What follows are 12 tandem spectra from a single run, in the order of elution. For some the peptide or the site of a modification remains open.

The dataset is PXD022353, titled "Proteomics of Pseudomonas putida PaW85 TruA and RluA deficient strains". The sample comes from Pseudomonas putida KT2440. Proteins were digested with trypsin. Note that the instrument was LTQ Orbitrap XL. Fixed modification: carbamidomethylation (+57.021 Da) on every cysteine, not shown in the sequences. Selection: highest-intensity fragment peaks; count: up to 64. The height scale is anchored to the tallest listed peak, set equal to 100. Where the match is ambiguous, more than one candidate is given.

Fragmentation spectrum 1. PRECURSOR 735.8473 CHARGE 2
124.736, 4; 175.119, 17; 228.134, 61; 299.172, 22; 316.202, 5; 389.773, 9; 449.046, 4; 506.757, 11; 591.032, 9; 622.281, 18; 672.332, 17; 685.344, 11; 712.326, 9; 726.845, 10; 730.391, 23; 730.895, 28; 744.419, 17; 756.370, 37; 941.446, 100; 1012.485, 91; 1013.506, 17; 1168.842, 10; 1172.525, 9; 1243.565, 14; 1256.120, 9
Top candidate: LNACAGGAANSAHTR
Probability correct: 99%
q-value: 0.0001; Measured neutral mass: 1469.680 Da; Residues whose order the peaks leave open: L1-N2, G6-A8, N10-T14
Peak assignments:
941.446	y10
1012.485	y11
228.134	b2
756.370	y7
299.172	b3
622.281	y13++
175.119	y1
1243.565	y13
685.344	y6
506.757	y11++
726.845	parent-H2O++
1172.525	y12

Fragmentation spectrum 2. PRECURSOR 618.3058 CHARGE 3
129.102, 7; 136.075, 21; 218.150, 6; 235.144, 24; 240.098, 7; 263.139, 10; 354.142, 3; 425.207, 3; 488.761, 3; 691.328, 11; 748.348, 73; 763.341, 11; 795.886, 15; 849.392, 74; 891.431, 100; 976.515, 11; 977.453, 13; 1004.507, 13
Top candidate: VYVRDGSNITGSEQEAK
Probability correct: 90%
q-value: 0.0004; Measured neutral mass: 1851.896 Da; Residues whose order the peaks leave open: V1-Y2, V3-N8, S12-E15, A16-K17
Peak assignments:
891.431	b8
849.392	y8
748.348	y7
235.144	a2
136.075	Imm-Y
795.886	y15++
1004.507	b9
691.328	y6
976.515	a9
263.139	b2
129.102	y1-H2O
218.150	y2
425.207	y8++

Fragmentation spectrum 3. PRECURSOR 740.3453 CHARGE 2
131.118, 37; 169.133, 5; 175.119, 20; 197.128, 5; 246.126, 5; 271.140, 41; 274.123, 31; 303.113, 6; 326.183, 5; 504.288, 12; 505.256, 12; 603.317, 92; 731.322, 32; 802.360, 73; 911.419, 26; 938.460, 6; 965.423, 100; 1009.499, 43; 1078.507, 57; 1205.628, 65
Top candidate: VNGMLYACTAHSR
Probability correct: 99%
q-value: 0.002; Measured neutral mass: 1478.676 Da; Residues whose order the peaks leave open: V1-G3, C8-S12
Peak assignments:
965.423	y8
802.360	y7
1078.507	y9
271.140	b3
731.322	y6
175.119	y1
303.113	internal NGM

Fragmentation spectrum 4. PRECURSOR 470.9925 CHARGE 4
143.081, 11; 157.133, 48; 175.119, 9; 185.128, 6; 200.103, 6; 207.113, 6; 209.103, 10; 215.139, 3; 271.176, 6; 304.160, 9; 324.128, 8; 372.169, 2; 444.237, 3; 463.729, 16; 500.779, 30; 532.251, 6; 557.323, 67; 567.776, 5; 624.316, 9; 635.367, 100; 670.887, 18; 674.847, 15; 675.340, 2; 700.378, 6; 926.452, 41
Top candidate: AINSFTLAHPEAHVSMR
Probability correct: 90%
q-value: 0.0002; Measured neutral mass: 1879.941 Da; Residues whose order the peaks leave open: A1-I2, N3-F5, P10-M16
Peak assignments:
157.133	a2
926.452	y8
463.729	y8++
674.847	y12++
175.119	y1
624.316	y11++
532.251	y9++
185.128	b2
271.176	a3
567.776	y10++

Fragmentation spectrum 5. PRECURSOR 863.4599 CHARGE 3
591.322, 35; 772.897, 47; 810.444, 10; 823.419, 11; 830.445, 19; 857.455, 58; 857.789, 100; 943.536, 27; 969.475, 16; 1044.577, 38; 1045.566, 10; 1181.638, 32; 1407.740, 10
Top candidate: WRNPETGKPELVHTLNGSGLAVGR
Probability correct: 60%
Measured neutral mass: 2587.358 Da
Peak assignments:
857.789	parent-NH3+++
857.455	parent-H2O+++
772.897	b13++
1044.577	y11
591.322	y12++
1181.638	y12
943.536	y10
830.445	y9
969.475	b8
823.419	b14++
810.444	y16++
1407.740	b12

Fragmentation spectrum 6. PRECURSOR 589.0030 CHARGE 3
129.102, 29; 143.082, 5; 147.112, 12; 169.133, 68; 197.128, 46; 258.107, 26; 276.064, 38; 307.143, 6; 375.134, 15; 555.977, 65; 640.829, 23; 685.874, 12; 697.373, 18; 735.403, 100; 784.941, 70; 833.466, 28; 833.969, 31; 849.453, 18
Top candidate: VPVVVRLEGNNAELGAK
Probability correct: 90%
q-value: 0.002; Measured neutral mass: 1763.987 Da; Residues whose order the peaks leave open: V5-A16
Peak assignments:
735.403	y14++
784.941	y15++
169.133	a2
555.977	y16+++
197.128	b2
833.969	y16++ 13C
129.102	y1-H2O
833.466	y16++
685.874	y13++
147.112	y1

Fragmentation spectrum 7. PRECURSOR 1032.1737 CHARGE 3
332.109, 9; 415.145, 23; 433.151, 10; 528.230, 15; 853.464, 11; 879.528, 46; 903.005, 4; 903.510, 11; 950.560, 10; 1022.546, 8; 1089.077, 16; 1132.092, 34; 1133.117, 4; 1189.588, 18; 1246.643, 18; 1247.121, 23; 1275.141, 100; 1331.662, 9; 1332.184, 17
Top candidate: SDETLGNDSGNAEVARPASAAMAPPIVASPAK
Probability correct: 90%
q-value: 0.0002; Measured neutral mass: 3093.499 Da; Residues whose order the peaks leave open: S1-E3, S9-E13, A15-M22, P24-K32
Peak assignments:
1275.141	y27++
879.528	y9
1132.092	y24++
415.145	b4-H2O
1246.643	y26++
1189.588	y25++
528.230	b5-H2O
853.464	y18++
433.151	b4
950.560	y10
1331.662	y28++
332.109	b3
903.005	y19++

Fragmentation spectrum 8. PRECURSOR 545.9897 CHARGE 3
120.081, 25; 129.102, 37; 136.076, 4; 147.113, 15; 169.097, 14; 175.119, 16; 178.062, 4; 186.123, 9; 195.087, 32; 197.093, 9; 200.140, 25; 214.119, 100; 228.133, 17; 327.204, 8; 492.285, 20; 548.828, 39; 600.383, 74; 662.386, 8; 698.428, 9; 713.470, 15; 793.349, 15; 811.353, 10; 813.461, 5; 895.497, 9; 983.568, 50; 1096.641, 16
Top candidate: VNVNIIGLDGRPQLK
Probability correct: 99%
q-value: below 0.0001; Measured neutral mass: 1634.947 Da; Residues whose order the peaks leave open: V1-N2, N4-I5, G7-L8, G10-L14
Peak assignments:
214.119	b2
983.568	y9
548.828	y10++
129.102	y1-H2O
200.140	internal NI-CO
492.285	y9++
228.133	internal NI
1096.641	y10
147.113	y1
186.123	a2
197.093	b2-NH3
698.428	y6
662.386	y12++
327.204	internal VNI
813.461	y7

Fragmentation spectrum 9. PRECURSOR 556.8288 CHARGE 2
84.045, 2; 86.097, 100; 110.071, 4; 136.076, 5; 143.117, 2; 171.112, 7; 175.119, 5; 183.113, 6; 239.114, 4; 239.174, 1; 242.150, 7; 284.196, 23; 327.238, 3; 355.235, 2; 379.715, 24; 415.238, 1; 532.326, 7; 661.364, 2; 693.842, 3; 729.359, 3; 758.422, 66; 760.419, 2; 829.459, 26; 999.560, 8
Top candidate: LGIAPELMLR
Probability correct: 99%
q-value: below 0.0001; Measured neutral mass: 1111.643 Da; Residues whose order the peaks leave open: L7-L9
Peak assignments:
86.097	Imm-L/I
758.422	y6
829.459	y7
379.715	y6++
284.196	b3
999.560	y9
171.112	b2
242.150	internal GIA
532.326	y4
175.119	y1
327.238	a4
355.235	b4
84.045	Imm-E-H2O
661.364	y5
143.117	a2
415.238	y7++

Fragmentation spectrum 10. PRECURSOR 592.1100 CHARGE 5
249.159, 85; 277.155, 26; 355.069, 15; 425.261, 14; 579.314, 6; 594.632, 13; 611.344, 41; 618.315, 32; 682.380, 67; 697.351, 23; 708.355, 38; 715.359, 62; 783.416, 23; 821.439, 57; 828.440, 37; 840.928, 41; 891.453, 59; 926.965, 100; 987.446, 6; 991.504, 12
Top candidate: LAKDADTIYLATDLDREGEAIAWHLR
Probability correct: 90%
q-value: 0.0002; Measured neutral mass: 2955.514 Da; Residues whose order the peaks leave open: L1-T7, L14-I21, H24-R26
Peak assignments:
926.965	y16++
249.159	internal IY-CO
682.380	y5
715.359	b7
891.453	y15++
611.344	y4
840.928	y14++
828.440	b8
618.315	y16+++
277.155	internal IY
783.416	y13++
697.351	b7-H2O
425.261	y3
594.632	y15+++
991.504	b9
579.314	b11-H2O++

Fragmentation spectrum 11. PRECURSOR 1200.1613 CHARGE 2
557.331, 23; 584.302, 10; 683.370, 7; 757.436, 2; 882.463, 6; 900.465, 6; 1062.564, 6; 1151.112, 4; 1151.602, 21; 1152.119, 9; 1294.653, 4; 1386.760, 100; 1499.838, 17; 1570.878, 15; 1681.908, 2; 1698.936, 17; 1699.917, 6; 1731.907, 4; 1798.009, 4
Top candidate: TLSATGAVQALPQVTGFSLPEIAK
Probability correct: 90%
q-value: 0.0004; Measured neutral mass: 2398.308 Da; Residues whose order the peaks leave open: T1-A7, P12-V14, T15-F17, S18-L19, P20-K24
Peak assignments:
1386.760	y13
557.331	y5
1499.838	y14
1698.936	y16
1570.878	y15
584.302	b7-H2O
683.370	b8-H2O
1062.564	y10
900.465	b10
882.463	b10-H2O
1798.009	y17
1681.908	y16-NH3
757.436	y7

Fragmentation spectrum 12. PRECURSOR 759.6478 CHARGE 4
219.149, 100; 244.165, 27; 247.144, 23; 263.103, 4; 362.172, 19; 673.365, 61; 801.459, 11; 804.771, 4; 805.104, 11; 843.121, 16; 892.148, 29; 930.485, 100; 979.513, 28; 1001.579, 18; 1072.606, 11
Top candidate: VFDFDETIRPETTLEGLASLKPAFNPK
Probability correct: 90%
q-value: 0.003; Measured neutral mass: 3034.562 Da; Residues whose order the peaks leave open: E6-L17, S19-L20, P22-N25, P26-K27
Peak assignments:
219.149	a2
930.485	y25+++
673.365	y6
892.148	y24+++
979.513	y26+++
244.165	y2
247.144	b2
362.172	b3
1001.579	y9
843.121	y23+++
1072.606	y10
801.459	y7
805.104	y22+++ 13C
263.103	internal FD
804.771	y22+++